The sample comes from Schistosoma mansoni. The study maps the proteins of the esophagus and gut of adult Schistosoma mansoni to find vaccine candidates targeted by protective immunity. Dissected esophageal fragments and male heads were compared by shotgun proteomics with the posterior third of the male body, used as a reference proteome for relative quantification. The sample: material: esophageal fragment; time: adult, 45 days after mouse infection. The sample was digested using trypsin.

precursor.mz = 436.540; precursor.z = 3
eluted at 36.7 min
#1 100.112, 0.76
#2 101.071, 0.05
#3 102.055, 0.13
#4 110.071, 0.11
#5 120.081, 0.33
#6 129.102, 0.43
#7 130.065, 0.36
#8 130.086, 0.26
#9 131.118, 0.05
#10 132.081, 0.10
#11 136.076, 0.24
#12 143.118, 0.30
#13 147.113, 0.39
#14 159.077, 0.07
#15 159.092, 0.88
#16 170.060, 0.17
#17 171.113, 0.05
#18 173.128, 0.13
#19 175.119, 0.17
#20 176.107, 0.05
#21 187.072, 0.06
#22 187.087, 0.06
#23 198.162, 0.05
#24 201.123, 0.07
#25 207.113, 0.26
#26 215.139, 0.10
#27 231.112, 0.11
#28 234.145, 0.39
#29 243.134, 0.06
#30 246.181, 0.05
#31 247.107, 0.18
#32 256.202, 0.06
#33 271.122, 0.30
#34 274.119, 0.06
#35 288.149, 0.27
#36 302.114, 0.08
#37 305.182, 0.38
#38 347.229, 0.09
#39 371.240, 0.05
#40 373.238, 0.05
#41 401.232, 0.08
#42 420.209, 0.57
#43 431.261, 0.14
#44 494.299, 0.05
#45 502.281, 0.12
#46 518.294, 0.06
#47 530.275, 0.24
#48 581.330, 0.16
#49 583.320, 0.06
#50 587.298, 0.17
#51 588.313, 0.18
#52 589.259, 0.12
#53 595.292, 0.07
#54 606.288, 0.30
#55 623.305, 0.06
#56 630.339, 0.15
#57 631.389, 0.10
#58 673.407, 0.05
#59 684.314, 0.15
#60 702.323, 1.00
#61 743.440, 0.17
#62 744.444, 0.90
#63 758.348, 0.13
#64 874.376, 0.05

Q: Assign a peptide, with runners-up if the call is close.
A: MRLEGDWDASK - 99%

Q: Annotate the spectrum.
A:
mz,ion
102.06,immonium E
129.10,y1-H2O
130.09,y1-NH3
147.11,y1
159.08,int AS
159.09,immonium W
187.07,int EG
215.14,int LE-CO
234.15,y2
243.13,int LE
271.12,b2-NH3
274.12,int DW-CO
288.15,b2
302.11,int DW
305.18,y3
373.24,a3
401.23,b3
420.21,y4
502.28,a4
530.28,b4
587.30,b5
589.26,y5-NH3
606.29,y5
684.31,b6-H2O
702.32,b6

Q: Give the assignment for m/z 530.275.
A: m/z 530.275 represents b4, namely the first 4 residues (MRLE), charge 1+.

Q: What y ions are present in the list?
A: y1, y2, y3, y4 and y5.